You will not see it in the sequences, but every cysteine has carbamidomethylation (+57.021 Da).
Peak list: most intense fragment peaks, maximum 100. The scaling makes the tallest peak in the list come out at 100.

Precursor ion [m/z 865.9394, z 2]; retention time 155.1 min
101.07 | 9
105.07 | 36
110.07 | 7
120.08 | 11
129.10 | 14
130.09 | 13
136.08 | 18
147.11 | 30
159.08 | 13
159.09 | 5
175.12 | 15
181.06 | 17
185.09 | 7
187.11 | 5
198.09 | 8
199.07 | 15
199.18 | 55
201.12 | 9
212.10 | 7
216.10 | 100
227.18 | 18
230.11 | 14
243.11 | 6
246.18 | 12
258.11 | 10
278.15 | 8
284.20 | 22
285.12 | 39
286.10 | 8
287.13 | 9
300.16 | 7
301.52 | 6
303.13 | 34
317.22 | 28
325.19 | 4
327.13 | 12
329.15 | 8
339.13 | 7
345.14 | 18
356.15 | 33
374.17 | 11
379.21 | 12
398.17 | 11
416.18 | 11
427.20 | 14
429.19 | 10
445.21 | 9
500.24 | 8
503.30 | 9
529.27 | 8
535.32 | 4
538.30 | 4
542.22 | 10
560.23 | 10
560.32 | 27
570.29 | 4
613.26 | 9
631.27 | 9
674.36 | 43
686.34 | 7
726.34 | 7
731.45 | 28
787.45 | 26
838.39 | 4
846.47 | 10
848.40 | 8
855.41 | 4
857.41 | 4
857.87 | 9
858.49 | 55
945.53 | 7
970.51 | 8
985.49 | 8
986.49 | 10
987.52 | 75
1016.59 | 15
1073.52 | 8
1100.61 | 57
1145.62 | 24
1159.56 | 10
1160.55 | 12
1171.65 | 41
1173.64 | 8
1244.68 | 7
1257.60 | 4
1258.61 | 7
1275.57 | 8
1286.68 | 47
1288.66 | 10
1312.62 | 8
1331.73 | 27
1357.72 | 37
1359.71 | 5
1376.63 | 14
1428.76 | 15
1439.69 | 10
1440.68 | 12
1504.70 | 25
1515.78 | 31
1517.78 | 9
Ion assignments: {"147.11": "y1 +K", "246.18": "y2 +V", "317.22": "y3 +A", "503.30": "y4 +W", "560.32": "y5 +G", "674.36": "y6 +N", "787.45": "y7 +I", "858.49": "y8 +A", "987.52": "y9 +E", "1100.61": "y10 +L", "1171.65": "y11 +A", "1286.68": "y12 +D", "1357.72": "y13 +A", "1428.76": "y14 +A", "1515.78": "y15 +S", "216.10": "b2 +SQ", "303.13": "b3 +S", "374.17": "b4 +A", "445.21": "b5 +A", "560.23": "b6 +D", "631.27": "b7 +A", "129.10": "y1-H2O", "130.09": "y1-NH3", "970.51": "y9-NH3", "198.09": "b2-H2O", "199.07": "b2-NH3", "285.12": "b3-H2O", "286.10": "b3-NH3", "356.15": "b4-H2O", "427.20": "b5-H2O", "542.22": "b6-H2O", "613.26": "b7-H2O", "726.34": "b8-H2O", "159.08": "int(SA)", "212.10": "int(SAA-H2O)", "230.11": "int(SAA)", "258.11": "int(AAD)", "287.13": "int(QSA)", "300.16": "int(DAL)", "329.15": "int(AADA)", "345.14": "int(SAAD)", "429.19": "int(NGWA)", "101.07": "Q immonium", "159.09": "W immonium"}
Candidates:
- SQSAADALEAINGWAVK - 99%
Formula: C75H119N21O26; Mass error: +0.4 ppm; Order taken from the database: S1-Q2

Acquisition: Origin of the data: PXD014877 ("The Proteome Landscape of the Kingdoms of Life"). Experimental condition: organism: Gallus gallus; fraction: high-pH fraction 7. The proteins underwent trypsin digestion. Which instrument and fragmentation? Q Exactive and HCD.